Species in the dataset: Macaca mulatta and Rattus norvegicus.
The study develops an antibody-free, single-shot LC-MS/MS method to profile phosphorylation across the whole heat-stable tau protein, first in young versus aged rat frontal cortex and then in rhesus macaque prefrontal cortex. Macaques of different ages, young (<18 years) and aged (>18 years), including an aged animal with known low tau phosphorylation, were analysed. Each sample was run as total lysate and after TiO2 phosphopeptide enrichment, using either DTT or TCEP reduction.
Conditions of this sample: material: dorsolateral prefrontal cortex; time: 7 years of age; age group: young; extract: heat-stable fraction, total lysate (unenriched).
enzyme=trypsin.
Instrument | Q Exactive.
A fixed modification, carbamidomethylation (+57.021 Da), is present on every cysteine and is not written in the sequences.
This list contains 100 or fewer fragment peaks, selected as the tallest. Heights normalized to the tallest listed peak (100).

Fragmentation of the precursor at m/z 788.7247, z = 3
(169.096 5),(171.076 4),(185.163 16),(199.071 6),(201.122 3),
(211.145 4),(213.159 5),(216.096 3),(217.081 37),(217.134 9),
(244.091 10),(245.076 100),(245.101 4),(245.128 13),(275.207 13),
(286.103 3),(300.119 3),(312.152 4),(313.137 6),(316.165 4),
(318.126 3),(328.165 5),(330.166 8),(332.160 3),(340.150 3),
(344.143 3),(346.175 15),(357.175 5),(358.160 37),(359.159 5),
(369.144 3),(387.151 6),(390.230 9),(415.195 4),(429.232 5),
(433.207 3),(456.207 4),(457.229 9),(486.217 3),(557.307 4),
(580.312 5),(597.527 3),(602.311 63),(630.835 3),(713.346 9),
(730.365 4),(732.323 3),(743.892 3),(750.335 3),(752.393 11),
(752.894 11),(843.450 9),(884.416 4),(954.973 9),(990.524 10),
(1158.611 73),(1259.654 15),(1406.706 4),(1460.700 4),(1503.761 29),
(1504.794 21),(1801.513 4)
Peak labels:
275.207 → y(2)
390.230 → y(3)
602.311 → y(5)
730.365 → y(6)
843.450 → y(7)
990.524 → y(8)
1158.611 → y(10)
1259.654 → y(11)
1406.706 → y(12)
1503.761 → y(13)
752.393 → y(13)(2+)
245.076 → b(2)
358.160 → b(3)
457.229 → b(4)
713.346 → y(6)-NH3
357.175 → y(6)-NH3(2+)
743.892 → y(13)-NH3(2+)
340.150 → b(3)-H2O
217.081 → a(2)
330.166 → a(3)
429.232 → a(4)
169.096 → int. PA
185.163 → int. IV-CO
201.122 → int. VT
213.159 → int. IV
217.134 → int. PF-CO
245.128 → int. PF
300.119 → int. TDT-H2O
316.165 → int. PAF
318.126 → int. TDT
328.165 → int. PFT-H2O
332.160 → int. SPF
346.175 → int. PFT
433.207 → int. TSPF
456.207 → int. PDDK
557.307 → int. PAFLQ
752.894 → y(13)(2+)+i
Possible identities:
* N(+0.98)EIVTDTSPFTPAFLQPDDKK - 0.95
Monoisotopic mass: 2363.1533 Da; Intensity explained: 82%; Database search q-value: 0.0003; Neutral mass: 2363.152 Da; Residues whose order the peaks leave open: N1-E2, T5-S8, P12-A13, P17-D18